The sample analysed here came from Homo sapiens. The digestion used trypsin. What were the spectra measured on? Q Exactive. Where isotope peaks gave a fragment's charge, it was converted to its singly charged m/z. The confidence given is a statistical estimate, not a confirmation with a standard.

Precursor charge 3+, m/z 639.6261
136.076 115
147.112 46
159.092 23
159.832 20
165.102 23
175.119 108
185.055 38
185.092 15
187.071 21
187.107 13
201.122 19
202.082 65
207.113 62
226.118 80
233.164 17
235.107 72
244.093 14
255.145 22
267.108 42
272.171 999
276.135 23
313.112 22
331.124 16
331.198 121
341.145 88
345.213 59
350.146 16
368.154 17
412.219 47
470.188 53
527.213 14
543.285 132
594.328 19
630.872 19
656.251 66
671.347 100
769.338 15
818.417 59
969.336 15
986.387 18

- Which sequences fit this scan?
  NSEPQDEGELFQGVDPR
Assignment confidence: almost certain, 99%

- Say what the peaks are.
  175.12 -> y1 | 185.06 -> b2-NH3 | 187.07 -> int. EG | 202.08 -> b2 | 226.12 -> int. PQ | 244.09 -> int. QD | 255.15 -> y2-NH3 | 272.17 -> y2 | 276.14 -> int. FQ | 313.11 -> b3-H2O | 331.12 -> b3 | 341.15 -> int. PQD | 470.19 -> int. EPQD | 527.21 -> int. PQDEG | 543.29 -> y5 | 656.25 -> int. PQDEGE | 671.35 -> y6 | 818.42 -> y7 | 969.34 -> b9-NH3

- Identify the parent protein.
  Neurosecretory protein VGF (VGF, O15240), residues 64 to 80.

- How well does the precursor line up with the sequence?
  With a calculated m/z of 639.6255, the error comes to +0.9 ppm.

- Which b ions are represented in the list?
  b2 and b3.